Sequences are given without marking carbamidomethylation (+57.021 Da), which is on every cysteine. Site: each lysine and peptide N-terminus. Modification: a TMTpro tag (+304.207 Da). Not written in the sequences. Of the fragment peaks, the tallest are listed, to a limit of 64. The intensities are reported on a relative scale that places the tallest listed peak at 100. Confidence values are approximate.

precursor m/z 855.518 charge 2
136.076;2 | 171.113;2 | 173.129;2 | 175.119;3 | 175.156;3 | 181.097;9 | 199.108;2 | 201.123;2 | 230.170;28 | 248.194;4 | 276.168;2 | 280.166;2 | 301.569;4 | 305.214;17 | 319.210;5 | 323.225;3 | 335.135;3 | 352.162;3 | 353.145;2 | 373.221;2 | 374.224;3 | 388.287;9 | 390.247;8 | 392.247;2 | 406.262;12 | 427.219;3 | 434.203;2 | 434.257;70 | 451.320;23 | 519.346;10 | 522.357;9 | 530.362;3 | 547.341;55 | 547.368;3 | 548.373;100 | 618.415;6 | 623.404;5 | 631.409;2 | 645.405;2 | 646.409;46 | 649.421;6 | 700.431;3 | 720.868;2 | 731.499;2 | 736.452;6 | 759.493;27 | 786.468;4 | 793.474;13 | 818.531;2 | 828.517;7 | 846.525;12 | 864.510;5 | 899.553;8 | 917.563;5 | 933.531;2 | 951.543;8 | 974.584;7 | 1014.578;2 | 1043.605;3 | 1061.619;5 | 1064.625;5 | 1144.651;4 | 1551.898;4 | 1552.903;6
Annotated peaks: 171.113 internal TP-CO, 173.129 internal LS-CO, 181.097 internal TP-H2O, 199.108 internal TP, 201.123 internal LS, 305.214 whole tag, 406.262 a1, 434.257 b1, 451.320 y1, 519.346 a2, 530.362 y2-H2O, 547.341 b2, 548.373 y2, 618.415 a3, 631.409 y3-H2O, 646.409 b3, 649.421 y3, 731.499 a4, 736.452 y4, 759.493 b4, 793.474 y5, 818.531 a5, 828.517 b5-H2O, 846.525 b5, 864.510 y6, 899.553 b6-H2O, 917.563 b6, 933.531 y7-H2O, 951.543 y7, 974.584 b7, 1043.605 b8-H2O, 1061.619 b8, 1064.625 y8, 1144.651 b9-H2O
Likeliest peptide: EIVLSAGSTPK
Posterior probability: 0.99
PTMs: only the fixed ones
Elemental formula: C64[13C]14H134N14[15N]4O23
Explained intensity: 78%
Bond coverage: 10 of 10

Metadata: Sample organism: Rattus norvegicus. The sample: material: whole brain. The proteins had been digested by trypsin. Peptides were fragmented with HCD and the spectra were recorded on Orbitrap Fusion.